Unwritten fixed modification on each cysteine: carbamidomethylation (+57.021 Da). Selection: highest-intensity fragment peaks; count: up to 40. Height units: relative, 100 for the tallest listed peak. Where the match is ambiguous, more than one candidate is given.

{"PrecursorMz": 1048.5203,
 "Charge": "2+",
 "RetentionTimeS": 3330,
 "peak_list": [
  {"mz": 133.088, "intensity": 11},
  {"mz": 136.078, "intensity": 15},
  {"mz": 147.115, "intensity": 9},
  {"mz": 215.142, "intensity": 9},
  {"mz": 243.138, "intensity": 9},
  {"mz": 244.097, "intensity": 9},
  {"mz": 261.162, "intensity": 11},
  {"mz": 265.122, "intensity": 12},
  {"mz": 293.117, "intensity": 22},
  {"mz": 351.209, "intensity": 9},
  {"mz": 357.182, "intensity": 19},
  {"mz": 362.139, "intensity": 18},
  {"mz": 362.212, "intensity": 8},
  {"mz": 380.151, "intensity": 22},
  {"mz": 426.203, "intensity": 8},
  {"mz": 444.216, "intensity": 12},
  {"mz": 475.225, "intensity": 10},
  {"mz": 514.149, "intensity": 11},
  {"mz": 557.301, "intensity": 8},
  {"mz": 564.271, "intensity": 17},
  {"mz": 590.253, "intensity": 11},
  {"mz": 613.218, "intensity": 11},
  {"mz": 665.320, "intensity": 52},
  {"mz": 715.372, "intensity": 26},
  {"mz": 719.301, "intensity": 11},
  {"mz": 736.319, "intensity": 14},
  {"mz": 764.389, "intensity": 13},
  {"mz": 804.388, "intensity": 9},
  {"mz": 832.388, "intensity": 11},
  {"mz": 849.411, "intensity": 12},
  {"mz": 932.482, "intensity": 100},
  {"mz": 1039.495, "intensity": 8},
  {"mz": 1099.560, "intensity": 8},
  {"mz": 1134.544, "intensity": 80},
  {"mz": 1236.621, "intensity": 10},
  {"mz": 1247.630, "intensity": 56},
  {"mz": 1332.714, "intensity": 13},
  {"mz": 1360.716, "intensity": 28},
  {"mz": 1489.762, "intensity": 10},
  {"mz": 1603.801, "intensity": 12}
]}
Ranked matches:
#1 YESLNELLSDPAVTSDTNK (confidence 0.99)
Elemental formula: C89H142N22O36; Error: +14.5 ppm; Backbone bonds with an ion: 14 of 18; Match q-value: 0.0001; Protein: Peptide chain release factor 1 (prfA, A0A1D2KDG6); Position in protein: 12-30; Taxon: Brochothrix thermosphacta
Interpreted peaks: y1 (147.115), y2 (261.162), y3 (362.212), y5 (564.271), y6 (665.320), y7 (764.389), y9 (932.482), y11 (1134.544), y12 (1247.630), y13 (1360.716), y14 (1489.762), y15 (1603.801), b2 (293.117), b3 (380.151), b6 (736.319), b7 (849.411), b3-H2O (362.139), b4-H2O (475.225), b5-NH3 (590.253), b6-NH3 (719.301), b7-NH3 (832.388), a2 (265.122), internal-EL-CO (215.142), internal-EL (243.138), internal-NE (244.097), internal-LNE (357.182), internal-ESLN (444.216), Imm-Y (136.078)

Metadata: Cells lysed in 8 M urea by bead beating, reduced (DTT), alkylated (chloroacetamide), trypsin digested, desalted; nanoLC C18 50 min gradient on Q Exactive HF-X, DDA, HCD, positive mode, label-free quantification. Recorded for this sample: material: bacterial cells; medium: meat simulation medium; time: exponential growth phase. Digestion was done with trypsin. Spectra were recorded on Q Exactive HF-X using HCD fragmentation.